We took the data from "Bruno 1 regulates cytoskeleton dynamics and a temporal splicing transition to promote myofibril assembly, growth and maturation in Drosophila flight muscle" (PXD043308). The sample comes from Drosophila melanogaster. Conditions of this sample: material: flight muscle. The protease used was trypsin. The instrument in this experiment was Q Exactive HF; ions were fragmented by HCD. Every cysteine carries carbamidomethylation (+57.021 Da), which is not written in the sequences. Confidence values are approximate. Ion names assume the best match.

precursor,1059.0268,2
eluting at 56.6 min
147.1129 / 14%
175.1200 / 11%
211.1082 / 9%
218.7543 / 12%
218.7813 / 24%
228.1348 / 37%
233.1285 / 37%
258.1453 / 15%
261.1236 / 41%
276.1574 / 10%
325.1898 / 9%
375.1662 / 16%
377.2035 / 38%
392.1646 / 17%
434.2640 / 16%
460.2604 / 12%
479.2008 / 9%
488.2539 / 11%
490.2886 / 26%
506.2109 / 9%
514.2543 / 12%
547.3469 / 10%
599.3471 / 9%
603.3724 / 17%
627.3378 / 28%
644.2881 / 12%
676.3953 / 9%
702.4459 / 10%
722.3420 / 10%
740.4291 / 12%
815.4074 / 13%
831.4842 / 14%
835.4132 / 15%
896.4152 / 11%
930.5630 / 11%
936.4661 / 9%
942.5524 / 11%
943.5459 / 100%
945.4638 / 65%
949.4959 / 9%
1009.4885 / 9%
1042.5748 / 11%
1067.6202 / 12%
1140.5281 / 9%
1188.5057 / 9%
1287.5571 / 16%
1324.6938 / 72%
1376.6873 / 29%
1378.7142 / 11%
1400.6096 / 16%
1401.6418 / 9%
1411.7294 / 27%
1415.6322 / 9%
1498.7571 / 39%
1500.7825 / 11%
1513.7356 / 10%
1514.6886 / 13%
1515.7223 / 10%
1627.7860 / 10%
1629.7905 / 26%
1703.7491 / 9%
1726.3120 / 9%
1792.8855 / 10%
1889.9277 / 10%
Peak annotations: 147.1129 y1 | 276.1574 y2 | 377.2035 y3 | 490.2886 y4 | 603.3724 y5 | 702.4459 y6 | 831.4842 y7 | 930.5630 y8 | 1067.6202 y9 | 1324.6938 y11 | 1411.7294 y12 | 1498.7571 y13 | 1629.7905 y14 | 815.4074 y14++ | 1792.8855 y15 | 1889.9277 y16 | 945.4638 y16++ | 228.1348 b2 | 325.1898 b3 | 488.2539 b4 | 1415.6322 b12 | 1514.6886 b13 | 1627.7860 b14 | 258.1453 y2-H2O | 936.4661 y16-H2O++ | 211.1082 b2-NH3 | 460.2604 a4 | 233.1285 PY-CO internal | 261.1236 PY internal | 375.1662 NPY internal | 392.1646 PYM internal | 479.2008 PYMS internal | 506.2109 NPYM internal
Assignment: INPYMSSPCHVEVILTEK
How sure: 99%
Close rivals: n/a
PTMs: only the fixed ones
Monoisotopic mass: 2116.0333 Da
Intensity explained: 59%
From protein: Large ribosomal subunit protein uL22 (RpL17, Q9W3W8)
Residues: 136-153
Taxon: Drosophila melanogaster
Measured neutral mass: 2116.039 Da
Residues whose order the peaks leave open: I1-N2, P8-C9